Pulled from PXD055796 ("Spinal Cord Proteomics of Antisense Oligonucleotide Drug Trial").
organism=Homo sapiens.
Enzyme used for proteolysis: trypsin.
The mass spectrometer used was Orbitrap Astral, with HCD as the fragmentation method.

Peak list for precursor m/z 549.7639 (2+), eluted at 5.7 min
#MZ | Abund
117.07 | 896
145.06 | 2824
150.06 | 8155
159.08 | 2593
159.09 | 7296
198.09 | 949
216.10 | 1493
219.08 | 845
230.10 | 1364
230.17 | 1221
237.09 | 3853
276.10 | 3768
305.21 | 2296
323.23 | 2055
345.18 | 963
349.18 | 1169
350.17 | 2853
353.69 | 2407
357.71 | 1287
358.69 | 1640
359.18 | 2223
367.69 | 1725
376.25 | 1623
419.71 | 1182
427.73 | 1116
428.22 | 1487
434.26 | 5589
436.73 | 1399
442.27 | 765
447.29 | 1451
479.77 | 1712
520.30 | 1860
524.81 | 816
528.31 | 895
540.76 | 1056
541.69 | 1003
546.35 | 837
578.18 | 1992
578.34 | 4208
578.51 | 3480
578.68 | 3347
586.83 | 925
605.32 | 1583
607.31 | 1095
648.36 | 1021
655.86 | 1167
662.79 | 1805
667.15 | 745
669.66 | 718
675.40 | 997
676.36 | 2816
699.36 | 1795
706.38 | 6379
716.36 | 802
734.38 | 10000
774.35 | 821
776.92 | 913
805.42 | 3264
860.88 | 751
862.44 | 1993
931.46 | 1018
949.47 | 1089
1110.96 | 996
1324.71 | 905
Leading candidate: (tmtpro)-ENWAGSM
Probability: 95%
Competing matches: none
Mods: a TMTpro tag on the N-terminus
Elemental formula: C41[13C]7H72N10[15N]2O15S
Precursor mass error: -0.4 ppm
Bonds covered: 5 of 6
Protein match: Charged multivesicular body protein 4b (CHMP4B, Q9H444)
Observed mass: 1097.513 Da
Residues the ladder does not order: N2-W3
Marked peaks: 117.07 internal GS-CO, 145.06 internal GS, 150.06 y1, 159.09 W immonium, 198.09 internal AGS-H2O, 216.10 internal AGS, 219.08 y2-H2O, 237.09 y2, 276.10 y3-H2O, 305.21 tag ion, 434.26 b1, 520.30 a2, 540.76 precursor-H2O++, 706.38 a3, 716.36 b3-H2O, 734.38 b3, 805.42 b4, 862.44 b5, 931.46 b6-H2O, 949.47 b6